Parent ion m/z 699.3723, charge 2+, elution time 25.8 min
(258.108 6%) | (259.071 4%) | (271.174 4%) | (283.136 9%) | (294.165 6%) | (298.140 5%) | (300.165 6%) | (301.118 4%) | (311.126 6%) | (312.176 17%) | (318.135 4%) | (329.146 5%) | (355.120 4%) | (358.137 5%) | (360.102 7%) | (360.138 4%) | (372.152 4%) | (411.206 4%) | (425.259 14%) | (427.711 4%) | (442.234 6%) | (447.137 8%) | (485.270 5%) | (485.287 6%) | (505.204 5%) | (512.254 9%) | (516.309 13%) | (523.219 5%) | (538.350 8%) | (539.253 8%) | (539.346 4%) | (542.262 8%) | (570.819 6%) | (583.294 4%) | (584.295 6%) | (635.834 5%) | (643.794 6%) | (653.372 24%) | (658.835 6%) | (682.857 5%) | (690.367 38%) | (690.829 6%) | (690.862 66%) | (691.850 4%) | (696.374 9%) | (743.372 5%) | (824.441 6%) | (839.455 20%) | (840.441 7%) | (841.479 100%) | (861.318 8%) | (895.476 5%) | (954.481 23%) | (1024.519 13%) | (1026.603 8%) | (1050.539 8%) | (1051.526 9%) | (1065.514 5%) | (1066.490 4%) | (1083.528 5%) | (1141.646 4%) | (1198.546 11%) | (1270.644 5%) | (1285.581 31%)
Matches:
1. QENGKPLDEVLR - 75%
2. other - 25%
Peak labels:
(258.108 6%) [b2] | (259.071 4%) [?] | (271.174 4%) [y2-NH3] | (283.136 9%) [?] | (294.165 6%) [?] | (298.140 5%) [?] | (300.165 6%) [int NGK] | (301.118 4%) [?] | (311.126 6%) [?] | (312.176 17%) [?] | (318.135 4%) [?] | (329.146 5%) [?] | (355.120 4%) [b3-NH3] | (358.137 5%) [?] | (360.102 7%) [?] | (360.138 4%) [?] | (372.152 4%) [b3] | (411.206 4%) [?] | (425.259 14%) [?] | (427.711 4%) [?] | (442.234 6%) [?] | (447.137 8%) [?] | (485.270 5%) [?] | (485.287 6%) [y8^2+] | (505.204 5%) [?] | (512.254 9%) [?] | (516.309 13%) [y4] | (523.219 5%) [?] | (538.350 8%) [?] | (539.253 8%) [b5-H2O] | (539.346 4%) [?] | (542.262 8%) [?] | (570.819 6%) [y10^2+] | (583.294 4%) [?] | (584.295 6%) [?] | (635.834 5%) [?] | (643.794 6%) [?] | (653.372 24%) [?] | (658.835 6%) [?] | (682.857 5%) [?] | (690.367 38%) [parent-H2O^2+] | (690.829 6%) [?] | (690.862 66%) [parent-NH3^2+] | (691.850 4%) [?] | (696.374 9%) [?] | (743.372 5%) [?] | (824.441 6%) [y7-NH3] | (839.455 20%) [?] | (840.441 7%) [?] | (841.479 100%) [y7] | (861.318 8%) [?] | (895.476 5%) [?] | (954.481 23%) [?] | (1024.519 13%) [?] | (1026.603 8%) [y9] | (1050.539 8%) [?] | (1051.526 9%) [?] | (1065.514 5%) [?] | (1066.490 4%) [?] | (1083.528 5%) [?] | (1141.646 4%) [?] | (1198.546 11%) [?] | (1270.644 5%) [?] | (1285.581 31%) [?]

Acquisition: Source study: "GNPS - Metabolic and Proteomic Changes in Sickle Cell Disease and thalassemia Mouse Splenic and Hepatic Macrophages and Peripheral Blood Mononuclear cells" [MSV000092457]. Sample source (organism): Mus musculus. The study asks how macrophage metabolism and proteome are reprogrammed in two mouse models of beta-globin disorders: Berkeley sickle cell mice (Berk-ss) and beta-thalassemia mice (Hbbth3/+). Both are compared with background C57BL6/J mice. Spleen macrophages, liver macrophages and peripheral blood mononuclear cells were profiled by metabolomics and proteomics. Macrophages isolated from spleen and liver, plus peripheral blood mononuclear cells, from mice; metabolomic and proteomic LC-MS on a timsTOF Pro 2. Sample conditions: material: spleen macrophages; health: beta-thalassemia; genotype: Hbbth3/+ (heterozygous beta1/beta2 globin deletion). Enzymatic digestion was performed using trypsin. For these measurements the instrument was timsTOF Pro 2.